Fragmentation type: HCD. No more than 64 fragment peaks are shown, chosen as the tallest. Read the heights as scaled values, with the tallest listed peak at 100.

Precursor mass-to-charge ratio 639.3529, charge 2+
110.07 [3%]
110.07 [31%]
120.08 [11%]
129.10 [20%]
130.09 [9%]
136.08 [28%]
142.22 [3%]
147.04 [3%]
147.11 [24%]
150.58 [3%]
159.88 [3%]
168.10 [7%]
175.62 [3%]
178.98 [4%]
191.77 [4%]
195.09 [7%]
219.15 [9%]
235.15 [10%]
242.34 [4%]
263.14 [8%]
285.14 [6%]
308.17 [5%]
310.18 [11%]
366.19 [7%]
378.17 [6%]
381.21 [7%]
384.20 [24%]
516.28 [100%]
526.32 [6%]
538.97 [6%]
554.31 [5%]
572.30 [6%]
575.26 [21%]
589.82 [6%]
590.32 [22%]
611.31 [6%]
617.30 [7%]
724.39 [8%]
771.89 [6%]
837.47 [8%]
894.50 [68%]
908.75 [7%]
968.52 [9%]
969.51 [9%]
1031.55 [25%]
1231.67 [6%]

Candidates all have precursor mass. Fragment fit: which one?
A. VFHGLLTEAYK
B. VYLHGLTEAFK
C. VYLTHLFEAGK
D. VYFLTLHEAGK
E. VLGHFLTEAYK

Answer: A

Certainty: 0.99
Fragment assignments:
- y1, 147.11
- y2, 310.18
- y3, 381.21
- y5, 611.31
- y6, 724.39
- y7, 837.47
- y8, 894.50
- y9, 1031.55
- y9++, 516.28
- y10++, 589.82
- b3, 384.20
- b5, 554.31
- b9, 968.52
- y1-H2O, 129.10
- y1-NH3, 130.09
- b3-H2O, 366.19
- a2, 219.15
- HG internal, 195.09
- FH internal, 285.14
- imm(H), 110.07
- imm(F), 120.08
- imm(Y), 136.08